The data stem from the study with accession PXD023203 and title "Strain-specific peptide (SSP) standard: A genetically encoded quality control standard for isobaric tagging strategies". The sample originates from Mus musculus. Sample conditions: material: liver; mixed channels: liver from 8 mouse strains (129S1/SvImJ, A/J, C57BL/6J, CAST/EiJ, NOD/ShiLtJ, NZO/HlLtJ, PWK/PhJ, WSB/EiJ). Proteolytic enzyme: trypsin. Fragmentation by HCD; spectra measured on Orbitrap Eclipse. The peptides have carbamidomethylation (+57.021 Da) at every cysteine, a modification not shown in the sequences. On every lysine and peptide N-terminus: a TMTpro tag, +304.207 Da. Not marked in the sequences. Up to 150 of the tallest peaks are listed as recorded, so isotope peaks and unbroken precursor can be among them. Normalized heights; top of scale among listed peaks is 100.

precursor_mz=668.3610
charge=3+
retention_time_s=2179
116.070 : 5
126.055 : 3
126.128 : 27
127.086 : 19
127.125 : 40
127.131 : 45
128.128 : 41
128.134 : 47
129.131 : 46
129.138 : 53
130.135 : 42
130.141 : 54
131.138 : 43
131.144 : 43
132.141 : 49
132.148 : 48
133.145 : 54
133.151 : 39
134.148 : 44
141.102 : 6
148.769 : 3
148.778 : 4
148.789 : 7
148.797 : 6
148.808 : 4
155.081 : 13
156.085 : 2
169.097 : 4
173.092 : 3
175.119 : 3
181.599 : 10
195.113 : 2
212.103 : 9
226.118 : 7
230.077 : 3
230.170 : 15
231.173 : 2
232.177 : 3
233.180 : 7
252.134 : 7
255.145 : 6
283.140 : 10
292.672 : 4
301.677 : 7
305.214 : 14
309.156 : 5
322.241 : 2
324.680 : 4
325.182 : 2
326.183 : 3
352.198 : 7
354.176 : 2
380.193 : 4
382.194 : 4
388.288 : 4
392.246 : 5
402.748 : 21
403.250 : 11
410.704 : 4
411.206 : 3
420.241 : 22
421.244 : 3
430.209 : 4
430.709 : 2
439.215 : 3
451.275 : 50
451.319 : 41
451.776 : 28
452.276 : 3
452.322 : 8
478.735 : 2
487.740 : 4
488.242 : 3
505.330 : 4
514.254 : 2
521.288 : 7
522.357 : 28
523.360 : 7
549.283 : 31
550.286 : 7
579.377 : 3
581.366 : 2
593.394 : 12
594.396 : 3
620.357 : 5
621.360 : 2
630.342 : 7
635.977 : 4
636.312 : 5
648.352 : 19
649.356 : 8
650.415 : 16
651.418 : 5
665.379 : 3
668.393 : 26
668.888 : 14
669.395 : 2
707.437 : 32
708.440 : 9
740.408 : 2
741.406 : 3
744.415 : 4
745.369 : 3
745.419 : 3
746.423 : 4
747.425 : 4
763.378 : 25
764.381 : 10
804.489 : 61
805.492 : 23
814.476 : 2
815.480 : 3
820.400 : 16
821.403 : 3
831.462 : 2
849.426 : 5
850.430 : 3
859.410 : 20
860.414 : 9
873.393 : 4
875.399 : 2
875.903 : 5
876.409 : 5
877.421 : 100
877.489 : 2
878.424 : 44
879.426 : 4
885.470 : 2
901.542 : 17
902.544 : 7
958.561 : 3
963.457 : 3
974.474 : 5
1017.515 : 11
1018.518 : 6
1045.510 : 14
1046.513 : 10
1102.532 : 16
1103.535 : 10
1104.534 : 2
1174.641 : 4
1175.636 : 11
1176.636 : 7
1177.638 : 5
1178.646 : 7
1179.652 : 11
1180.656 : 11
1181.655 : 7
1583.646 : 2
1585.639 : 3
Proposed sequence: DEVDGGPAGPPGGAAK - 99%
PTMs: only the fixed ones | Elemental formula: C74[13C]14H141N19[15N]4O29 | Theoretical neutral mass: 2002.0617 Da | Matched intensity: 84% | Cleavages seen: 15 of 15 | Protein match: Cell cycle control protein 50A (Tmem30a, Q8VEK0) | Protein positions: 9-24
Annotation: 126.128 is reporter | 127.086 is int GP-CO | 127.125 is reporter | 127.131 is reporter | 128.128 is reporter | 128.134 is reporter | 129.131 is reporter | 129.138 is reporter | 130.135 is reporter | 130.141 is reporter | 131.138 is reporter | 131.144 is reporter | 132.141 is reporter | 132.148 is reporter | 133.145 is reporter | 133.151 is reporter | 134.148 is reporter | 141.102 is int PA-CO | 155.081 is int GP | 156.085 is int GP iso1 | 169.097 is int PA | 195.113 is int PP | 212.103 is int GGP | 226.118 is int GPA | 230.077 is int DGG | 252.134 is int GPP | 283.140 is int GGPA | 305.214 is intact tag | 309.156 is int GPPG | 354.176 is int PGGAA | 380.193 is int PPGGA | 392.246 is a1 | 402.748 is y6^2+ | 403.250 is y6^2+ iso1 | 420.241 is b1 | 421.244 is b1 iso1 | 451.275 is y7^2+ | 451.319 is y1 | 451.776 is y7^2+ iso1 | 452.276 is y7^2+ iso2 | 452.322 is y1 iso1 | 505.330 is y2-NH3 | 521.288 is a2 | 522.357 is y2 | 523.360 is y2 iso1 | 549.283 is b2 | 550.286 is b2 iso1 | 593.394 is y3 | 594.396 is y3 iso1 | 620.357 is a3 | 621.360 is a3 iso1 | 630.342 is b3-H2O | 648.352 is b3 | 649.356 is b3 iso1 | 650.415 is y4 | 651.418 is y4 iso1 | 707.437 is y5 | 708.440 is y5 iso1 | 745.369 is b4-H2O | 763.378 is b4 | 764.381 is b4 iso1 | 804.489 is y6 | 805.492 is y6 iso1 | 820.400 is b5 | 821.403 is b5 iso1 | 849.426 is a6 | 850.430 is a6 iso1 | 859.410 is b6-H2O | 860.414 is b6-H2O iso1 | 877.421 is b6 | 878.424 is b6 iso1 | 879.426 is b6 iso2 | 901.542 is y7 | 902.544 is y7 iso1 | 958.561 is y8 | 974.474 is b7 | 1017.515 is a8 | 1018.518 is a8 iso1 | 1045.510 is b8 | 1046.513 is b8 iso1 | 1102.532 is b9 | 1103.535 is b9 iso1 | 1104.534 is b9 iso2